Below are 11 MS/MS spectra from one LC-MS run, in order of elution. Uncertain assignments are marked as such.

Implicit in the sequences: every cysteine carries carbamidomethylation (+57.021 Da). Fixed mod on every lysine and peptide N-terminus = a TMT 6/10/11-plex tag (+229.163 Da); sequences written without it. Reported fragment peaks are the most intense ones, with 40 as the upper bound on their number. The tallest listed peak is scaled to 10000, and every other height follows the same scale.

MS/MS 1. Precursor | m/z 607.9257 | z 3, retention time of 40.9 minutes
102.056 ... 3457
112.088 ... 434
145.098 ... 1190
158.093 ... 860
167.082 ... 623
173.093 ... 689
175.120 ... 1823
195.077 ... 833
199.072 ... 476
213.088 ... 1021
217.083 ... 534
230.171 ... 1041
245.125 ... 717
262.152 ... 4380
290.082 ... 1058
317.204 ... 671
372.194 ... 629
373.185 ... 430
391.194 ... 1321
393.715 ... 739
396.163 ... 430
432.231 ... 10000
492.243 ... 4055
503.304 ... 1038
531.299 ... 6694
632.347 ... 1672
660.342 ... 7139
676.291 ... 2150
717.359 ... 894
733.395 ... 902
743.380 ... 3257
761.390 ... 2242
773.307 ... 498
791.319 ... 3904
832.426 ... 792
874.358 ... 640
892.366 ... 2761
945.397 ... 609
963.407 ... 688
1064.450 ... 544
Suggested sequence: SDVETATDS[+79.9663]DTESR (prob. 0.99)
Fragment annotation: 432.231 b2; 660.342 b4; 531.299 b3; 262.152 y2; 492.243 y4; 791.319 y7-H3PO4; 102.056 imm(E); 743.380 b5-H2O; 892.366 y8-H3PO4; 761.390 b5; 676.291 y6-H3PO4; 175.120 y1; 632.347 a4; 391.194 y3; 145.098 int. TA-CO; 230.171 whole tag; 503.304 a3; 733.395 a5; 158.093 y1-NH3; 832.426 b6; 245.125 y2-NH3; 173.093 int. TA; 963.407 y9-H3PO4; 317.204 b1; 1064.450 y10-H3PO4; 217.083 int. TD; 199.072 int. TD-H2O; 112.088 imm(R-NH3); 373.185 y3-H2O; 396.163 y7-H3PO4++

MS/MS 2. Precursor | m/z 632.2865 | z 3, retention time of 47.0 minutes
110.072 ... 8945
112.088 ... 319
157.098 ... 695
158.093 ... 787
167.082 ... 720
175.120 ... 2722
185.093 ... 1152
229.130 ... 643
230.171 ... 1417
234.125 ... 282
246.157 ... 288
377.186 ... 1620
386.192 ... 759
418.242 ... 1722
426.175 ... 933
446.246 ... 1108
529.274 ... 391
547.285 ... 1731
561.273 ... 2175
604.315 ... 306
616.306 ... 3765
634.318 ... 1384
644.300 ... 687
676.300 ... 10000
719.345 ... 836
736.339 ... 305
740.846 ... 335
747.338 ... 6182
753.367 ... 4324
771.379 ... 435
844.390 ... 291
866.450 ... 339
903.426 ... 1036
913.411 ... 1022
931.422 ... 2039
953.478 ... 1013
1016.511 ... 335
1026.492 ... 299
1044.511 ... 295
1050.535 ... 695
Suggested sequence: TDDDAPSLHS[+79.9663]ETAAR (prob. 0.99)
Fragment annotation: 676.300 b4; 110.072 imm(H); 747.338 b5; 753.367 y7-H3PO4; 616.306 y6-H3PO4; 175.120 y1; 561.273 b3; 931.422 b7; 547.285 y5; 418.242 y4; 377.186 y7-H3PO4++; 230.171 whole tag; 185.093 int. PS; 446.246 b2; 903.426 a7; 913.411 b7-H2O; 953.478 y9-H3PO4; 426.175 y7++; 719.345 a5; 158.093 y1-NH3; 167.082 int. PS-H2O; 157.098 int. PS-CO; 1050.535 y10-H3PO4; 229.130 y2-NH3; 529.274 y5-H2O; 866.450 y8-H3PO4; 740.846 b12-H3PO4++; 1016.511 a8; 112.088 imm(R-NH3); 1026.492 b8-H2O; 1044.511 b8; 844.390 b6; 246.157 y2

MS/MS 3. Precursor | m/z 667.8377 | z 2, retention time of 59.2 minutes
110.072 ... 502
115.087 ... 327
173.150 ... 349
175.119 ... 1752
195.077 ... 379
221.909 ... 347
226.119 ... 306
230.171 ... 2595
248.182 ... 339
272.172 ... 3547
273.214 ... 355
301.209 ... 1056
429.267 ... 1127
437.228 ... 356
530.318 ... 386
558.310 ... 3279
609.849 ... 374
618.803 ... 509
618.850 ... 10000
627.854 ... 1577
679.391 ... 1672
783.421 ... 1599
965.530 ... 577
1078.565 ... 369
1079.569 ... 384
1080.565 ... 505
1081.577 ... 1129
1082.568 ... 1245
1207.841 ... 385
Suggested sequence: AQEPQLS[+79.9663]PR (prob. 0.99)
Fragment annotation: 618.850 prec-H3PO4++; 272.172 y2; 558.310 b3; 230.171 whole tag; 175.119 y1; 679.391 y6-H3PO4; 783.421 b5; 429.267 b2; 301.209 b1; 965.530 b7-H3PO4; 530.318 a3; 273.214 a1; 226.119 int. PQ

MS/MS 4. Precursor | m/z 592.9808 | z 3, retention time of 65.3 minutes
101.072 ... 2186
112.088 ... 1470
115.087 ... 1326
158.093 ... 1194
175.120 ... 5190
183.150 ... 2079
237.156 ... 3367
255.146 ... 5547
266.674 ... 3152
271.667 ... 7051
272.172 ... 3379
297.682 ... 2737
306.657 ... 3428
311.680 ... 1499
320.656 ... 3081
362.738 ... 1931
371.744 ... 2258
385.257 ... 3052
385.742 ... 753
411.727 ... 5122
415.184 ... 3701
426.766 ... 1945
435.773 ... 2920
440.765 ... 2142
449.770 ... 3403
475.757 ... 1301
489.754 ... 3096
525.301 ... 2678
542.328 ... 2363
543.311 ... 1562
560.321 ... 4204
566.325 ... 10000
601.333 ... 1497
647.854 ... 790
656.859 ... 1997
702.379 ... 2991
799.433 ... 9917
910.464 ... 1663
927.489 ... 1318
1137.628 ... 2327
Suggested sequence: SRS[+79.9663]PLQPTSEIPR (prob. 0.98)
Fragment annotation: 799.433 y7; 271.667 b3-H3PO4++; 255.146 y2-NH3; 175.120 y1; 560.321 prec-H3PO4+++; 415.184 int. PTSE; 272.172 y2; 237.156 b2++; 489.754 b6++; 320.656 b3++; 385.257 y3; 702.379 y6; 542.328 b3-H3PO4; 1137.628 y10; 101.072 imm(Q); 440.765 b6-H3PO4++; 910.464 y8-NH3; 601.333 y5; 112.088 imm(R-NH3); 927.489 y8; 158.093 y1-NH3; 647.854 b10-H3PO4++

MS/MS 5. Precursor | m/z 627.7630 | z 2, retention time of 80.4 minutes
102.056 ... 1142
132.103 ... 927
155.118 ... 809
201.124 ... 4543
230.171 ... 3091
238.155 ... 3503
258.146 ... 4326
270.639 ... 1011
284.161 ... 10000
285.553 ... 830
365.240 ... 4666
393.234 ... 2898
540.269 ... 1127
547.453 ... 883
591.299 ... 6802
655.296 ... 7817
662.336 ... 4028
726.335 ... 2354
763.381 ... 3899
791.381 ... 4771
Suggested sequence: YM[+15.9949]DAETS[+79.9663]L (prob. 0.70); or YM[+15.9949]DAET[+79.9663]SL (prob. 0.30)
The site of the modification is ambiguous.
Fragment annotation (top candidate): 655.296 b3; 591.299 b3-CH4SO; 791.381 b5-CH4SO; 365.240 a1; 201.124 y2-H3PO4; 662.336 b4-CH4SO; 230.171 whole tag; 393.234 b1; 726.335 b4; 102.056 imm(E); 540.269 b2; 132.103 y1

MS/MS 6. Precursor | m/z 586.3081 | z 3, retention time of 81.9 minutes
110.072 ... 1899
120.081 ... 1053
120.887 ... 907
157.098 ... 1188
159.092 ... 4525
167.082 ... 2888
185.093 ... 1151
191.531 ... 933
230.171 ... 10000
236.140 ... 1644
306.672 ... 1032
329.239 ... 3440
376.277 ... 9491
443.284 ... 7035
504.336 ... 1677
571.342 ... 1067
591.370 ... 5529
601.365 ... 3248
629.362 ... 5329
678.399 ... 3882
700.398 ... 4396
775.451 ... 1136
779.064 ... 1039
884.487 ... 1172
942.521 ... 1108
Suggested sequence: VNWATT[+79.9663]PSSQK (prob. 0.85); or VNWAT[+79.9663]TPSSQK (prob. 0.10)
The site of the modification is ambiguous.
Fragment annotation (top candidate): 230.171 whole tag; 376.277 y1; 443.284 b2; 591.370 y3; 629.362 b3; 159.092 imm(W); 700.398 b4; 678.399 y4; 329.239 b1; 601.365 a3; 167.082 int. PS-H2O; 504.336 y2; 157.098 int. PS-CO; 884.487 b6-H3PO4; 185.093 int. PS; 775.451 y5

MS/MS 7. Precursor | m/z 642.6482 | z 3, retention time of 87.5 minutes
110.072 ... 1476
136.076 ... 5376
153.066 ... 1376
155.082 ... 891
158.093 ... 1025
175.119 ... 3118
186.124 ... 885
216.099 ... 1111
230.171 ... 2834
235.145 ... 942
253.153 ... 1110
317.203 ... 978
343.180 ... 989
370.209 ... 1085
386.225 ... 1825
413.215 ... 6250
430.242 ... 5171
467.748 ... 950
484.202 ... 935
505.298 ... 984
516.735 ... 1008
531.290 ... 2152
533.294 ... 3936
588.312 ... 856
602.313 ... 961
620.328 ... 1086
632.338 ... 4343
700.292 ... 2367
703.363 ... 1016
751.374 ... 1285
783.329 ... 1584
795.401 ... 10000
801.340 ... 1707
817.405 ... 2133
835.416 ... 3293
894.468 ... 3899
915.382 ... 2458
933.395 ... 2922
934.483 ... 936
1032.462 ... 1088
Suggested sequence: SS[+79.9663]FSTNVVYTTPGTR (prob. 0.98)
Fragment annotation: 795.401 y7; 413.215 y4-NH3; 136.076 imm(Y); 430.242 y4; 632.338 y6; 533.294 b3-H3PO4; 894.468 y8; 835.416 b6-H3PO4; 175.119 y1; 933.395 b6; 230.171 whole tag; 915.382 b6-H2O; 700.292 b4-H2O; 531.290 y5; 386.225 b2-H3PO4; 801.340 b5-H2O; 216.099 int. TN; 1032.462 b7; 620.328 b4-H3PO4; 158.093 y1-NH3; 317.203 b1; 934.483 b7-H3PO4; 484.202 b2; 155.082 int. PG

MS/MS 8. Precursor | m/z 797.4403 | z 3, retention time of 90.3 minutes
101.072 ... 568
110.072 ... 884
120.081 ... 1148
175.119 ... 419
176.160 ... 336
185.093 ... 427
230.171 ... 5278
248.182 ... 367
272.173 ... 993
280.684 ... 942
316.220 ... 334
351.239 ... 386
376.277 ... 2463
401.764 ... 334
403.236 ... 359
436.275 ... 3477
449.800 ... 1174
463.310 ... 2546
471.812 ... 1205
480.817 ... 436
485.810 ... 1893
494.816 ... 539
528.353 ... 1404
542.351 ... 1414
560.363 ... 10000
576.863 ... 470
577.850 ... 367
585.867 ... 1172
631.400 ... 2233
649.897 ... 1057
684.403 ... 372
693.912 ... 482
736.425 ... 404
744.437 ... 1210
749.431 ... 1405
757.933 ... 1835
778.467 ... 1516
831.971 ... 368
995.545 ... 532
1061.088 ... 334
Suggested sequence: NKTS[+79.9663]VISQSEFAPSK (prob. 0.90); or NKTSVIS[+79.9663]QSEFAPSK (prob. 0.05)
The site of the modification is ambiguous.
Fragment annotation (top candidate): 560.363 y3; 230.171 whole tag; 436.275 b4-H3PO4++; 463.310 y2; 376.277 y1; 631.400 y4; 485.810 b5-H3PO4++; 757.933 b10-H3PO4++; 778.467 y5; 542.351 y3-H2O; 585.867 b7-H3PO4++; 120.081 imm(F); 649.897 b8-H3PO4++; 272.173 y3-NH3++; 280.684 y3++; 101.072 imm(Q); 185.093 int. PS; 351.239 b2++; 401.764 b3++; 316.220 a1

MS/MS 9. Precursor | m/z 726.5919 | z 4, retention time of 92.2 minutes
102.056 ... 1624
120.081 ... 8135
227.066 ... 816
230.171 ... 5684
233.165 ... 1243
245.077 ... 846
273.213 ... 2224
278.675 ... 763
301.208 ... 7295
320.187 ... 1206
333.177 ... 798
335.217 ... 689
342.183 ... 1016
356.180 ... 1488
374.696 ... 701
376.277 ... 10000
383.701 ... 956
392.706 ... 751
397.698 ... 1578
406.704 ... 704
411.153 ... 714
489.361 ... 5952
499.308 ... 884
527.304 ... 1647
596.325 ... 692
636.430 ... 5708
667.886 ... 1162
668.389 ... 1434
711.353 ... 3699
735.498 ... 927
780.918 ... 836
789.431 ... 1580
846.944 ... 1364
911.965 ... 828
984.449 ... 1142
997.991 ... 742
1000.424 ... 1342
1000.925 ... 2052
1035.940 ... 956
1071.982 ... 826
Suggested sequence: APES[+79.9663]DTGDEDQDQERDAVFLK (prob. 0.98)
Fragment annotation: 376.277 y1; 120.081 imm(F); 301.208 b1; 489.361 y2; 636.430 y3; 230.171 whole tag; 711.353 b5-H3PO4; 273.213 a1; 1000.925 b16-H3PO4++ M+1; 527.304 b3; 102.056 imm(E); 789.431 y11++; 668.389 y9++ M+1; 846.944 y12++; 1000.424 b16-H3PO4++; 667.886 y9++; 984.449 b8-H3PO4; 1035.940 b17-H3PO4++; 735.498 y4; 499.308 a3; 245.077 int. DE; 780.918 y11-NH3++; 227.066 int. DE-H2O; 596.325 b4-H3PO4

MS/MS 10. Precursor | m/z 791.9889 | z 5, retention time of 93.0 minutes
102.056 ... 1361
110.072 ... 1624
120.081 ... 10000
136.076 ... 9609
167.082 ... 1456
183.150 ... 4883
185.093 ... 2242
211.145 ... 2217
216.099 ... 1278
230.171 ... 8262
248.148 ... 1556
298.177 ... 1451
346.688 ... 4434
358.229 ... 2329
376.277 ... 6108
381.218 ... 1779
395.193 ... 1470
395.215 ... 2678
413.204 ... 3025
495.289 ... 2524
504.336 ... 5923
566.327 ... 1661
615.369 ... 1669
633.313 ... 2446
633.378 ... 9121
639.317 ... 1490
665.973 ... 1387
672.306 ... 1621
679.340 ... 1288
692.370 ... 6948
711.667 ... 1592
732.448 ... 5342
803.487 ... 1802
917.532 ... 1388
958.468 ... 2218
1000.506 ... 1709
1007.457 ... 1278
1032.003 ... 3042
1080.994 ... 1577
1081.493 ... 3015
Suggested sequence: QHAGS[+79.9663]PPTDM[+15.9949]RPAPTSGFPISDYTTTNAVEQK (prob. 0.90)
Fragment annotation: 120.081 imm(F); 136.076 imm(Y); 633.378 y3; 230.171 whole tag; 692.370 y10++; 376.277 y1; 504.336 y2; 732.448 y4; 183.150 int. PI-CO; 346.688 b5-H3PO4++; 1032.003 b18-H3PO4++; 413.204 int. PISD; 1081.493 b18++ M+1; 395.215 b6-H3PO4++; 495.289 b2; 358.229 b1; 958.468 b17-H3PO4++; 211.145 int. PI; 803.487 y5; 1000.506 y16++; 615.369 y3-H2O; 566.327 b3; 110.072 imm(H); 1080.994 b18++; 248.148 b2++; 298.177 int. PIS; 917.532 y6; 102.056 imm(E); 216.099 int. TN; 1007.457 b17++

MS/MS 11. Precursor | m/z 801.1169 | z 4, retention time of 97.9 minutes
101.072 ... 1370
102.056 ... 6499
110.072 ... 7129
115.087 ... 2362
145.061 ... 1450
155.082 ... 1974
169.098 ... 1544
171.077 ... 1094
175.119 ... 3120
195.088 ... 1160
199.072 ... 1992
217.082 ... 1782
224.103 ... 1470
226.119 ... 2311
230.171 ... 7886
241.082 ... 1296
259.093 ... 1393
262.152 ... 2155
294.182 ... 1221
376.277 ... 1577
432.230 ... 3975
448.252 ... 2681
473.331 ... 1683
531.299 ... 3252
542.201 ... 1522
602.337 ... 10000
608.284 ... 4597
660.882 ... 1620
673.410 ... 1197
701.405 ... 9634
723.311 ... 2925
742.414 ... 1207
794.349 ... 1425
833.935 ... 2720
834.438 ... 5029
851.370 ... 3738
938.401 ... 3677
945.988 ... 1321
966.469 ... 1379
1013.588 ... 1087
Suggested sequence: SDVAVPLT[+79.9663]LHGYSDPGSEESGADCSVSR (prob. 0.60); or SDVAVPLTLHGYS[+79.9663]DPGSEESGADCSVSR (prob. 0.25)
The site of the modification is ambiguous.
Fragment annotation (top candidate): 602.337 b4; 701.405 b5; 230.171 whole tag; 110.072 imm(H); 102.056 imm(E); 834.438 b14-H3PO4++ M+1; 608.284 y5; 432.230 b2; 851.370 y8; 938.401 y9; 531.299 b3; 175.119 y1; 723.311 y6; 833.935 b14-H3PO4++; 448.252 y4; 262.152 y2; 199.072 int. SE-H2O; 155.082 int. PG; 217.082 int. SE; 145.061 int. GS; 794.349 y7; 259.093 int. EE; 241.082 int. EE-H2O; 673.410 a5; 195.088 int. HG

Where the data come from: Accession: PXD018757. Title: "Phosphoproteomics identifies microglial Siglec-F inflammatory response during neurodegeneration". Sample origin: Mus musculus. Conditions of this sample: method: TMT labelled, phosphopeptide enrichment, LC-MS/MS. The protease here was trypsin. Dissociation method: HCD.